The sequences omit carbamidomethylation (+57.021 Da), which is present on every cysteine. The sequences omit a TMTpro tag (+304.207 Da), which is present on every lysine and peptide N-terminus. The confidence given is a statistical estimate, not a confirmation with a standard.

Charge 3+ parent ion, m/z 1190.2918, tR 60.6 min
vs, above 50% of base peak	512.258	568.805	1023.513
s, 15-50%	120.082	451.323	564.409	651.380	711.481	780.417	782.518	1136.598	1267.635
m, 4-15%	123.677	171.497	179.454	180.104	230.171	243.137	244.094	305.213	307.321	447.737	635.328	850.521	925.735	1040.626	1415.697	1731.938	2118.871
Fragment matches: 451.323: y(1) +K, 564.409: y(2) +L, 711.481: y(3) +F, 782.518: y(4) +A, 651.380: b(3) +FAQ, 780.417: b(4) +E, 1023.513: b(6) +NE, 1136.598: b(7) +L, 1267.635: b(8) +M, 243.137: internal EL, 244.094: internal EN, 120.082: imm F
Peptide call: FAQENELMFLETSALTGENVEEAFLK [90%]
Modified residues: only the fixed ones
Chemical formula: C148[13C]14H252N32[15N]4O51S
Backbone bonds with an ion: 9 of 25
Species: Mus musculus
Neutral mass: 3567.854 Da
Order not fixed by the main ion series: F1-Q3, N5-E6, F9-E22

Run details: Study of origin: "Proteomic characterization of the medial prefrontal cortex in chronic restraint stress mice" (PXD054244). The specimen is from Mus musculus. Recorded for this sample: material: medial prefrontal cortex. Enzyme: trypsin. For these measurements the instrument was Orbitrap Fusion Lumos.